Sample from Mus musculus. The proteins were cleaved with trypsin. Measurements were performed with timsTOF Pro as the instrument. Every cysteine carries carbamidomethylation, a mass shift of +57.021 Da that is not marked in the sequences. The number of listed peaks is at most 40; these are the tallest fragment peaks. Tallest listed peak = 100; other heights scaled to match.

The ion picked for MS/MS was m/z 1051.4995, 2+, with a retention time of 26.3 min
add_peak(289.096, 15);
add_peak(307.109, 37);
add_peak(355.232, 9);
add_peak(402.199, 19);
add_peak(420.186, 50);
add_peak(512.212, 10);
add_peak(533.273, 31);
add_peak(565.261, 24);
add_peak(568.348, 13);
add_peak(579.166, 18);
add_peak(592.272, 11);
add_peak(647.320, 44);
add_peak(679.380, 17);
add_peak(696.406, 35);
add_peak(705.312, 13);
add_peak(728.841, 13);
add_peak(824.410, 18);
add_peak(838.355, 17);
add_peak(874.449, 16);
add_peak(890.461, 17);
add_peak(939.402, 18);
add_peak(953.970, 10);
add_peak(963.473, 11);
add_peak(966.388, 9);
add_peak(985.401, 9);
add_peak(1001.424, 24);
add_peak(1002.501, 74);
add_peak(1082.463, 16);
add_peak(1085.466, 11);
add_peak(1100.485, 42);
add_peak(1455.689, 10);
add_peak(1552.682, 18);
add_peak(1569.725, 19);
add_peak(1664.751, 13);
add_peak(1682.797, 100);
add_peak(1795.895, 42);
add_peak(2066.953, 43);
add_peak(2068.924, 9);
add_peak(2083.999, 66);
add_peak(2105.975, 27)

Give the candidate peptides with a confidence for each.
VSNTYGTDYVQNLNLLQC
Certainty: near certain, 99%

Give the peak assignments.
y2-H2O at 289.096 | y2 at 307.109 | LLQ internal at 355.232 | b4 at 402.199 | y3 at 420.186 | y4 at 533.273 | b5 at 565.261 | y5 at 647.320 | b7-H2O at 705.312 | b8 at 838.355 | y7 at 874.449 | b9 at 1001.424 | y8 at 1002.501 | b10-H2O at 1082.463 | b10 at 1100.485 | b13 at 1455.689 | b14-NH3 at 1552.682 | b14 at 1569.725 | b15 at 1682.797 | b16 at 1795.895